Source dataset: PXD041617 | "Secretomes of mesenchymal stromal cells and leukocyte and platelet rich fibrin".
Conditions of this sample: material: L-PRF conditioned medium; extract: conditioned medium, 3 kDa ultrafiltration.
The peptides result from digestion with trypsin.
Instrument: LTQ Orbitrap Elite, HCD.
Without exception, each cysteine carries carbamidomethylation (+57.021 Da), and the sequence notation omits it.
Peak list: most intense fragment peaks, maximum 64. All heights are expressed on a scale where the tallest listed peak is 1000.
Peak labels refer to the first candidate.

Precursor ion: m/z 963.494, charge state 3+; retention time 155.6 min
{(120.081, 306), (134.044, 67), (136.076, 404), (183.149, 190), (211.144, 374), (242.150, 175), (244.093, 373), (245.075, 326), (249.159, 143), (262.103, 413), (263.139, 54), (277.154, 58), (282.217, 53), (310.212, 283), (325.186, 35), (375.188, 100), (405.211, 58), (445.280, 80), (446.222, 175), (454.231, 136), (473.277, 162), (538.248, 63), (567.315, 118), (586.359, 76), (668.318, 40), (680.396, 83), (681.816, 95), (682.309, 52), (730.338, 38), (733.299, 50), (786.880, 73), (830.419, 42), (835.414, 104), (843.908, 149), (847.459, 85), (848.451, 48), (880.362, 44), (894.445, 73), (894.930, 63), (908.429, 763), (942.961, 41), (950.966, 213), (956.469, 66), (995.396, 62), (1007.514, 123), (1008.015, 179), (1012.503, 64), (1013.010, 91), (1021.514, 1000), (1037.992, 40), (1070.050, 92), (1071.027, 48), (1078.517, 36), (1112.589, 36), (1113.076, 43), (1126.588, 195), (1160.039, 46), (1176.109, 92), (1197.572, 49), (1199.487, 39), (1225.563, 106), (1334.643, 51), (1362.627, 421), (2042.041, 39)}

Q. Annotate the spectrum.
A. 134.044 y1 | 262.103 y2 | 375.188 y3 | 538.248 y4 | 847.459 y7 | 835.414 b7 | 1078.517 b9 | 1225.563 b10 | 1362.627 b11 | 681.816 b11++ | 730.338 b12++ | 786.880 b13++ | 843.908 b14++ | 908.429 b15++ | 2042.041 b17 | 1021.514 b17++ | 1070.050 b18++ | 1126.588 b19++ | 1176.109 b20++ | 244.093 y2-H2O | 245.075 y2-NH3 | 830.419 y7-NH3 | 956.469 b16-NH3++ | 1012.503 b17-H2O++ | 1013.010 b17-NH3++ | 1197.572 a10 | 183.149 internal PL-CO | 211.144 internal PL | 242.150 internal IQ | 249.159 internal YI-CO | 263.139 internal VY | 277.154 internal YI | 310.212 internal PLV | 325.186 internal PLN | 405.211 internal YIQ | 454.231 internal PLNE | 473.277 internal PLVY | 567.315 internal PLNEL | 586.359 internal PLVYI | 680.396 internal PLNELI | 120.081 F immonium | 136.076 Y immonium

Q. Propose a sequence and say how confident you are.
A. FRVVSMDENFHPLNELIPLVYIQD
ID confidence: 99%